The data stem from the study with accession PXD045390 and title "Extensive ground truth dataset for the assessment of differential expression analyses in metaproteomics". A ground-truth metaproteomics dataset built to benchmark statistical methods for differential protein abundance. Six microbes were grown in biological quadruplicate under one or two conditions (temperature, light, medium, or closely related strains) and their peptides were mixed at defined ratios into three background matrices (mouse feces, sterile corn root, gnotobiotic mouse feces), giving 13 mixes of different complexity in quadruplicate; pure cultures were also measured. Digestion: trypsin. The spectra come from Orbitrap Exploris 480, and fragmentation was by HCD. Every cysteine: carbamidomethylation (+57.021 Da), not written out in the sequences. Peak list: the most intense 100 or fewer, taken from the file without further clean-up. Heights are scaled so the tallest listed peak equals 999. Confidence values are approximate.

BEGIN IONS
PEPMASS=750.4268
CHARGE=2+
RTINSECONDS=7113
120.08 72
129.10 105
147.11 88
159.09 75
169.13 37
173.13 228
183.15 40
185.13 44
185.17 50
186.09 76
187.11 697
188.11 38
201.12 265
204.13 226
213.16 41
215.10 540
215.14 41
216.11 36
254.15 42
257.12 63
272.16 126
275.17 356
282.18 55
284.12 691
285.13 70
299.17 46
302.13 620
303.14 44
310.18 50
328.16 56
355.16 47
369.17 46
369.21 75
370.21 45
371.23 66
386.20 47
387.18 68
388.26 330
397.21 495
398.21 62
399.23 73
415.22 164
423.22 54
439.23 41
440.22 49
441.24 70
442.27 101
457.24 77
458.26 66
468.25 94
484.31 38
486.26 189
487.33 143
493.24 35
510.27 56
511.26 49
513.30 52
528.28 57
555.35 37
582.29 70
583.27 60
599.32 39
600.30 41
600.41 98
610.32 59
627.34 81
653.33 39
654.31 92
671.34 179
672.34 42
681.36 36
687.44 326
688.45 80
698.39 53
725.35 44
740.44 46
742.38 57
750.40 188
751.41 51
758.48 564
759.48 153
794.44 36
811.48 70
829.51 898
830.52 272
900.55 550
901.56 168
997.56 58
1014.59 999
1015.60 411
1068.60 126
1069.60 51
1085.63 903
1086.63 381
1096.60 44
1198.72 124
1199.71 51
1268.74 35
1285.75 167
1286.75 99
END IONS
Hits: {"DVSLANAAASLVIAGK": "99%"}
Elemental formula: C65H114N18O22; Error: +2.4 ppm; Share of listed intensity explained: 87%
Peaks accounted for:
* 129.10 = y1-18
* 147.11 = y1
* 173.13 = internal SL-28
* 185.13 = internal LA
* 185.17 = internal LV-28
* 186.09 = internal AN
* 187.11 = a2
* 188.11 = a2 M+1
* 201.12 = internal SL
* 204.13 = y2
* 213.16 = internal LV
* 215.10 = b2
* 216.11 = b2 M+1
* 254.15 = internal SLA-18
* 257.12 = internal ANA
* 272.16 = internal SLA
* 275.17 = y3
* 284.12 = b3-18
* 285.13 = b3-18 M+1
* 299.17 = internal LAN
* 302.13 = b3
* 303.14 = b3 M+1
* 328.16 = internal ANAA
* 370.21 = internal LANA
* 371.23 = y4-17
* 386.20 = internal SLAN
* 388.26 = y4
* 397.21 = b4-18
* 398.21 = b4-18 M+1
* 415.22 = b4
* 442.27 = y10-17^2
* 458.26 = a5
* 468.25 = b5-18
* 486.26 = b5
* 487.33 = y5
* 582.29 = b6-18
* 583.27 = b6-17
* 600.30 = b6
* 600.41 = y6
* 653.33 = b7-18
* 654.31 = b7-17
* 671.34 = b7
* 672.34 = b7 M+1
* 687.44 = y7
* 688.45 = y7 M+1
* 725.35 = b8-17
* 742.38 = b8
* 758.48 = y8
* 759.48 = y8 M+1
* 829.51 = y9
* 830.52 = y9 M+1
* 900.55 = y10
* 901.56 = y10 M+1
* 997.56 = y11-17
* 1014.59 = y11
* 1015.60 = y11 M+1
* 1068.60 = y12-17
* 1085.63 = y12
* 1086.63 = y12 M+1
* 1198.72 = y13
* 1199.71 = y13 M+1
* 1285.75 = y14
* 1286.75 = y14 M+1